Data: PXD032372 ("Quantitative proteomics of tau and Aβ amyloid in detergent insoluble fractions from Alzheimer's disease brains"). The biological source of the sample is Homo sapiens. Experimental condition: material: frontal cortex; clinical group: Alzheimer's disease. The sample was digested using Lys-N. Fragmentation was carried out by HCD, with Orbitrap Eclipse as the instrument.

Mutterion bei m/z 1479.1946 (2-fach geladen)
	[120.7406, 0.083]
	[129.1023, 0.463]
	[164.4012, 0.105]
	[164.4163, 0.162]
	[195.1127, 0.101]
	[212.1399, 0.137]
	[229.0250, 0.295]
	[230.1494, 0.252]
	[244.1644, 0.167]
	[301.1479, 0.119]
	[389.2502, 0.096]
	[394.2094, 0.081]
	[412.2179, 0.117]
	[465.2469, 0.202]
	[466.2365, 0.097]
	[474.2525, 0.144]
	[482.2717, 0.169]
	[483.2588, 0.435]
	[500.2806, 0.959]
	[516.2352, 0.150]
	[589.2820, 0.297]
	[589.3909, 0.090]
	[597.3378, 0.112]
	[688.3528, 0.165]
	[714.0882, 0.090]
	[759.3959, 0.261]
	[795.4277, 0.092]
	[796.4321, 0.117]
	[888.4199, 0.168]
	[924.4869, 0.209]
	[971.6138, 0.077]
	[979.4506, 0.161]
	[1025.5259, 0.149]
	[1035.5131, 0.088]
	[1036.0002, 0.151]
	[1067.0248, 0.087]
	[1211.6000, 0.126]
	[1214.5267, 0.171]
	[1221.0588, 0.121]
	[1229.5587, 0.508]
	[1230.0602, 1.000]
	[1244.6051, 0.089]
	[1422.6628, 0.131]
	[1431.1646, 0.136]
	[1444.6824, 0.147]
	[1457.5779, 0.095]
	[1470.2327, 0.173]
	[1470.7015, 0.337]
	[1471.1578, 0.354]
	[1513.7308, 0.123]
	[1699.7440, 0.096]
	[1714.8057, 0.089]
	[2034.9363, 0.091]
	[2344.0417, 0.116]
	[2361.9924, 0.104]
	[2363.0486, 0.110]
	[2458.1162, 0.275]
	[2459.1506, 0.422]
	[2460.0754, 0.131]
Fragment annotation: y2 at 244.1644 | y4 at 474.2525 | y5 at 589.2820 | y6 at 688.3528 | y7 at 759.3959 | y8 at 888.4199 | y11 at 1244.6051 | y13 at 1444.6824 | y23 at 2458.1162 | y23++ at 1229.5587 | b5 at 500.2806 | b6 at 597.3378 | b8 at 795.4277 | b9 at 924.4869 | b10 at 1025.5259 | b12 at 1211.6000 | b15 at 1513.7308 | y22-NH3 at 2344.0417 | y23-NH3++ at 1221.0588 | b5-H2O at 482.2717 | b5-NH3 at 483.2588 | precursor-NH3++ at 1470.7015 | int(PP) at 195.1127 | int(TK-H2O) at 212.1399 | int(TK) at 230.1494 | int(AQPP) at 394.2094 | y23++ 13C at 1230.0602
Rank 1: KATAQPPTETGESSQAEENIEAVDETKP
Probability correct: 99%
PTMs: none
Molecular formula: C122H197N33O52
Monoisotopic mass: 2956.3785 Da
Error: -1.3 ppm
Backbone bonds with an ion: 14 of 27
Source protein: Neuromodulin (GAP43, P17677)
Position in protein: 190-217
Neutral mass: 2956.375 Da
Residues the ladder does not order: K1-Q5, P7-T8, G11-E12, S13-Q15, A16-E17, E18-I20, E25-T26, K27-P28